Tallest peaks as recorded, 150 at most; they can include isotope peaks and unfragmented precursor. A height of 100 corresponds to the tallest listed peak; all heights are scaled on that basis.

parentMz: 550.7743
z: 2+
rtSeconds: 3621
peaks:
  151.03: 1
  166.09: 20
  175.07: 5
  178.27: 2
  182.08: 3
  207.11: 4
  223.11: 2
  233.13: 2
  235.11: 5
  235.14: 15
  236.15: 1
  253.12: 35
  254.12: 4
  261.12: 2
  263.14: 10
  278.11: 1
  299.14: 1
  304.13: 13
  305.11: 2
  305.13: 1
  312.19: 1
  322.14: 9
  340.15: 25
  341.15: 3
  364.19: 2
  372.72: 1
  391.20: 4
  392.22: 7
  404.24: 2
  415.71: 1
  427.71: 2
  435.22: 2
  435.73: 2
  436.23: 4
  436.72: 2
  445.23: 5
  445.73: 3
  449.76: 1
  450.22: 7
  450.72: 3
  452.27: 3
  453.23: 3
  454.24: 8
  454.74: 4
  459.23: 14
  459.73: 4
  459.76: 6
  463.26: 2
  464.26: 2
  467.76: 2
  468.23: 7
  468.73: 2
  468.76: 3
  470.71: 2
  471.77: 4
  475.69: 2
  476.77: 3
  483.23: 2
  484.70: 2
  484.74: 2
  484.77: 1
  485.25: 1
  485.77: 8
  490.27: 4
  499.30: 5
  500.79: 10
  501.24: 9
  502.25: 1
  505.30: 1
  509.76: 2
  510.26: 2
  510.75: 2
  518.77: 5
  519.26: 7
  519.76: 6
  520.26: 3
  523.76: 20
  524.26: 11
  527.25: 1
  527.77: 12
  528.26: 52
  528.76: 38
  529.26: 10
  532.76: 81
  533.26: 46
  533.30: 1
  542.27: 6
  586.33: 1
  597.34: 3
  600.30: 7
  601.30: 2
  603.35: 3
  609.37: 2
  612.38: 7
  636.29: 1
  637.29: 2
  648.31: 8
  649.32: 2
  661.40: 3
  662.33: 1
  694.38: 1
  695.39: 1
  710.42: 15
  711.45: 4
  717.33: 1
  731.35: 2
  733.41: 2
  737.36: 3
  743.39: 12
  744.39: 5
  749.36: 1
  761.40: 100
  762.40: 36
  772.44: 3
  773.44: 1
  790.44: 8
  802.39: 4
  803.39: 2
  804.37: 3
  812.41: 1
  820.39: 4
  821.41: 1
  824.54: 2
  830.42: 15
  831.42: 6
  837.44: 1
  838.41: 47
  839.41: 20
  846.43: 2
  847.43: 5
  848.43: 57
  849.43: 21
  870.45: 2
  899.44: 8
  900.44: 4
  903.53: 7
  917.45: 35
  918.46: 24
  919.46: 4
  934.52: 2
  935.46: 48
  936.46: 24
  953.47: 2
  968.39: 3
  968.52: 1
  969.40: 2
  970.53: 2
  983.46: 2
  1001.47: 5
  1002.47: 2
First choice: VYTHFLSSF 0.99
Modifications: none
Elemental formula: C54H73N11O14
Calculated mass: 1099.5338 Da
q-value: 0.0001
Source protein: Kidney mitochondrial carrier protein 1 (SLC25A30, Q5SVS4)
Location: 200-208
Protein's organism: Homo sapiens
Measured neutral mass: 1099.534 Da
Peak assignments: 761.40 b6, 848.43 b7, 935.46 b8, 838.41 y7, 762.40 b6 isotope, 253.12 y2, 917.45 b8-H2O, 340.15 y3, 918.46 b8-H2O isotope, 936.46 b8 isotope, 849.43 b7 isotope, 166.09 y1, 839.41 y7 isotope, 235.14 a2, 830.42 b7-H2O, 459.23 b8-H2O++, 743.39 b6-H2O, 263.14 b2, 322.14 y3-H2O, 501.24 b4, 648.31 b5, 468.23 b8++, 600.30 y5, 831.42 b7-H2O isotope, 744.39 b6-H2O isotope, 235.11 y2-H2O, 175.07 int. SS, 1001.47 y8, 459.73 b8-H2O++ isotope, 254.12 y2 isotope, 919.46 b8-H2O 2nd isotope, 820.39 y7-H2O, 737.36 y6, 453.23 y4, 341.15 y3 isotope, 483.23 b4-H2O, 733.41 a6, 1002.47 y8 isotope, 649.32 b5 isotope, 364.19 b3, 601.30 y5 isotope, 435.22 y4-H2O, 983.46 y8-H2O, 502.25 b4 isotope, 236.15 a2 isotope, 415.71 b7-H2O++, 485.25 int. HFLS

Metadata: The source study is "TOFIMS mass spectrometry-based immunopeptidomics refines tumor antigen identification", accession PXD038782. This sample is of Homo sapiens origin. Digestion: none; peptides measured without protease treatment. Precursor fragmentation: CID.